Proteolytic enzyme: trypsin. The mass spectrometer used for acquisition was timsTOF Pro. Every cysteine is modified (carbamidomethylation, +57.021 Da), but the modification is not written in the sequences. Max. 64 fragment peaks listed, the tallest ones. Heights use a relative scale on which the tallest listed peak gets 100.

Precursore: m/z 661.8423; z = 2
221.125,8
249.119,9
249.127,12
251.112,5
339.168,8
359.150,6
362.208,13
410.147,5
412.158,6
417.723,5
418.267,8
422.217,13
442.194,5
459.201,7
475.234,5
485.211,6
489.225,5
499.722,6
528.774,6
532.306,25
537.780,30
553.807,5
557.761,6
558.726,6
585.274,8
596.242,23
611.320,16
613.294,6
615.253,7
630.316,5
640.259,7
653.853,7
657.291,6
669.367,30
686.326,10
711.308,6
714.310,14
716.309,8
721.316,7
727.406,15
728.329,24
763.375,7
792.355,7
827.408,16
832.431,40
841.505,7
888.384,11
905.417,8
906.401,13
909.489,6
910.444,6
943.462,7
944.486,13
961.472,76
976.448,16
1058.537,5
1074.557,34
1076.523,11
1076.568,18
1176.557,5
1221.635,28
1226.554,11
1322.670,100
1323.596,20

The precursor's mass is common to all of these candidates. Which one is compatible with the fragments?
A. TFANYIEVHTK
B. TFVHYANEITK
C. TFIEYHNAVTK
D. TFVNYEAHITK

C (TFIEYHNAVTK).

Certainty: almost certain
Ion assignments: {"418.267": "y4", "532.306": "y5 +N", "669.367": "y6 +H", "832.431": "y7 +Y", "961.472": "y8 +E", "1074.557": "y9 +I", "537.780": "y9++", "1221.635": "y10 +F", "611.320": "y10++", "249.127": "b2 +TF", "362.208": "b3 +I", "905.417": "b7", "976.448": "b8 +A", "1176.557": "b10 +VT", "943.462": "y8-H2O", "528.774": "y9-H2O++", "888.384": "b7-NH3", "221.125": "a2", "1322.670": "precursor", "422.217": "internal-HNAV"}